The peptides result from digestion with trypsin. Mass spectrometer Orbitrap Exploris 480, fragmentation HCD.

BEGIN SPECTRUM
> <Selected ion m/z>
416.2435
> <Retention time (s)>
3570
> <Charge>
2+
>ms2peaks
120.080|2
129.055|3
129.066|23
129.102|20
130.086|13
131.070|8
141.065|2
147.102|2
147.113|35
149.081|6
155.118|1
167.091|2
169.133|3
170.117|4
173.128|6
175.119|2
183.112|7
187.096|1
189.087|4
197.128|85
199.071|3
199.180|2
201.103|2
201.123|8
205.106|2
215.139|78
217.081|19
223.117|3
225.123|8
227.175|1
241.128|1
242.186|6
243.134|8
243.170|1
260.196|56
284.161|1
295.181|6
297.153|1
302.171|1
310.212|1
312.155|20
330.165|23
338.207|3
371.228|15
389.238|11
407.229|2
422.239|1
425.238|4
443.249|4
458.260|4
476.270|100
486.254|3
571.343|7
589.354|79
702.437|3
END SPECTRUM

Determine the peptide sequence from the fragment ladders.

Precursor (2+) at m/z 416.2435: neutral mass 830.472 Da.

The y ions, taken from the C-terminus, build up from water plus a proton (19.018):
y1 147.113: +128.095 = K
y2 260.196: +113.083 = L/I
y3 389.238: +129.042 = E
y4 476.270: +87.032 = S
y5 589.354: +113.084 = L/I
y6 702.437: +113.083 = L/I
Remainder from the last y ion to MH+: 129.04 = E

b series, N-terminal end first, starting from the mass of a proton (1.007):
b2 243.134: +242.127 = perhaps E + L/I, or K + N (order unknown)
b4 443.249: +200.115 = perhaps L/I + S, or T + V (order unknown)
From the final b ion to the full peptide (MH+, water subtracted): 370.22 = residues not identified by this step

Matched peptide: EILSELK. Calculated mass: 830.475 Da. The mass differences alone cannot distinguish L from I.

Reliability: 98%
Assignments: y1 at 147.113 | y2 at 260.196 | y3 at 389.238 | y4 at 476.270 | y5 at 589.354 | y5++ at 295.181 | y6 at 702.437 | b2 at 243.134 | b4 at 443.249 | y1-H2O at 129.102 | y1-NH3 at 130.086 | y2-H2O at 242.186 | y2-NH3 at 243.170 | y3-H2O at 371.228 | y4-H2O at 458.260 | y5-H2O at 571.343 | b2-H2O at 225.123 | b3-H2O at 338.207 | b4-H2O at 425.238 | a2 at 215.139 | LS-CO internal at 173.128 | LS-H2O internal at 183.112 | SE-CO internal at 189.087 | SE-H2O internal at 199.071 | IL-CO internal at 199.180 | LS internal at 201.123 | SE internal at 217.081 | IL internal at 227.175 | LSE-H2O internal at 312.155 | LSE internal at 330.165